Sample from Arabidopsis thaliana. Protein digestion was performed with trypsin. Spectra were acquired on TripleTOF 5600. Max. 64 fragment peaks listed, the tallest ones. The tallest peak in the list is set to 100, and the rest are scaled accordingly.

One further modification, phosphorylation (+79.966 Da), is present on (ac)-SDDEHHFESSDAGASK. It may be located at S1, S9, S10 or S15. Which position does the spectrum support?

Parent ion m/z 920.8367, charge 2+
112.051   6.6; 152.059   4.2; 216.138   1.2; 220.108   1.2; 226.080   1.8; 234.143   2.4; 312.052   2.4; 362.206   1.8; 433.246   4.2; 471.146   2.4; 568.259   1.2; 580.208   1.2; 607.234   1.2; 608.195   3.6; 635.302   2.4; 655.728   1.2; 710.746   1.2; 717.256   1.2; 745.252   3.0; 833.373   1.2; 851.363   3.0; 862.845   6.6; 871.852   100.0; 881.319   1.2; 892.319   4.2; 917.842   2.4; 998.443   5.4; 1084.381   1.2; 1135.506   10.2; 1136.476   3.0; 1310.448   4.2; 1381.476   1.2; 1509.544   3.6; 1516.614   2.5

The modification must be on S1, not on S9, to fit y9 at 851.363, y10 at 998.443 and y11 at 1135.506. What is seen for y9 at 851.363, y10 at 998.443 and y11 at 1135.506 fits S1 and does not fit S10. Evidence: y5 at 433.246, y10 at 998.443 and y11 at 1135.506. Fits S1. Does not fit S15. S1 is the modified position, so the peptide reads (ac)-S(ph)DDEHHFESSDAGASK.

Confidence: 0.99
Fragment annotation: y2 at 234.143, y4 at 362.206, y5 at 433.246, y7 at 635.302, y9 at 851.363, y10 at 998.443, y11 at 1135.506, y11++ at 568.259, y14 at 1516.614, y2-H2O at 216.138, y9-H2O at 833.373, b5-H3PO4 at 608.195, b6-H3PO4 at 745.252, b7-H3PO4 at 892.319, b11-H3PO4 at 1310.448, b11-H3PO4++ at 655.728, b12-H3PO4 at 1381.476, b14-H3PO4 at 1509.544, precursor-H3PO4++ at 871.852